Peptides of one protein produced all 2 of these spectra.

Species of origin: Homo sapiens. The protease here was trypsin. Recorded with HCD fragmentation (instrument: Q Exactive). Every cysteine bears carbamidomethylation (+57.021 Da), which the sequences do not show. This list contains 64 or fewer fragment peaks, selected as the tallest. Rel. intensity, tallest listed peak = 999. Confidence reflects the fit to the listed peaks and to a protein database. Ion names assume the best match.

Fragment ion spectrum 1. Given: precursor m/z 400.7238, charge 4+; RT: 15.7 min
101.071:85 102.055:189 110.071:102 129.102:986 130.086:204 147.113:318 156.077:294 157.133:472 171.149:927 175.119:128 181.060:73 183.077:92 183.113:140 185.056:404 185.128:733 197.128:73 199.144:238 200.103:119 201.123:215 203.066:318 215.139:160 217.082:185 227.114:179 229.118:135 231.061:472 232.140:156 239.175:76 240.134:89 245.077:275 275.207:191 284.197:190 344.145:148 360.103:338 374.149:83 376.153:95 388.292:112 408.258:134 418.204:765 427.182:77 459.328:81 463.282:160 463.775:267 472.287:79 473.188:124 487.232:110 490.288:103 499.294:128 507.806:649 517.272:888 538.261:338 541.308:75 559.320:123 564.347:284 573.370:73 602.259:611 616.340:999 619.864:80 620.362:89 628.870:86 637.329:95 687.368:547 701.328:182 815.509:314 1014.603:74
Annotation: y(1) +K at 147.113 | y(2) +K at 275.207 | y(3) +L at 388.292 | y(4) +A at 459.328 | y(5) +N at 573.370 | y(7) +KN at 815.509 | y(7)(2+) at 408.258 | y(8)(2+) +Q at 472.287 | y(9) +A at 1014.603 | y(9)(2+) at 507.806 | y(10)(2+) +I at 564.347 | y(11)(2+) +E at 628.870 | b(2) +LD at 229.118 | b(3) +D at 344.145 | b(4) +E at 473.188 | y(1)-H2O at 129.102 | y(1)-NH3 at 130.086 | y(8)-NH3(2+) at 463.775 | y(9)-NH3(2+) at 499.294 | y(11)-H2O(2+) at 619.864 | y(11)-NH3(2+) at 620.362 | a(2) at 201.123 | internal DDE at 360.103 | immonium Q at 101.071 | immonium E at 102.055
Sequence: LDDEIAQKNNALKK, 0.99

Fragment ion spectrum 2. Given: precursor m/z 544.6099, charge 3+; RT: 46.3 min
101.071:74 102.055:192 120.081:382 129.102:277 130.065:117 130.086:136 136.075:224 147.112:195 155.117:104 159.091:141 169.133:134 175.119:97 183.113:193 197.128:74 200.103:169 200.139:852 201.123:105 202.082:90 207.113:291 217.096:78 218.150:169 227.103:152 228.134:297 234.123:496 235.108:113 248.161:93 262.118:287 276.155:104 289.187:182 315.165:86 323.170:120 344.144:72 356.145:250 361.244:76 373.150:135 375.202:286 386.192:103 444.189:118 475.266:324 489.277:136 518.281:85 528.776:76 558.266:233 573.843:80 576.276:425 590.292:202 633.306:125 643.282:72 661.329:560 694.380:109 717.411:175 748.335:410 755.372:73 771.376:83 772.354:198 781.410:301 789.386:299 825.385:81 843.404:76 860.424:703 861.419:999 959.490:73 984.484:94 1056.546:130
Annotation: y(1) +K at 147.112 | y(2) +A at 218.150 | y(3) +A at 289.187 | y(4) +W at 475.266 | y(5) +D at 590.292 | y(6) +A at 661.329 | y(7) +Q at 789.386 | y(8) +A at 860.424 | y(9) +V at 959.490 | y(10) +P at 1056.546 | y(10)(2+) at 528.776 | b(2) +NF at 262.118 | b(3) +I at 375.202 | b(5) +NS at 576.276 | y(1)-H2O at 129.102 | y(1)-NH3 at 130.086 | y(2)-H2O at 200.139 | y(2)-NH3 at 201.123 | y(7)-H2O at 771.376 | y(7)-NH3 at 772.354 | y(7)-H2O(2+) at 386.192 | y(8)-NH3 at 843.404 | b(5)-H2O at 558.266 | b(7)-NH3 at 755.372 | a(2) at 234.123 | internal PV-CO at 169.133 | internal PV at 197.128 | internal AQ at 200.103 | internal NS at 202.082 | internal IN at 228.134 | internal INS at 315.165 | internal ADW at 373.150 | internal ADWA at 444.189 | immonium Q at 101.071 | immonium F at 120.081 | immonium W at 159.091
Sequence: NFINSPVAQADWAAK, 0.99

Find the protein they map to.
Myosin-11 (MYH11, P35749).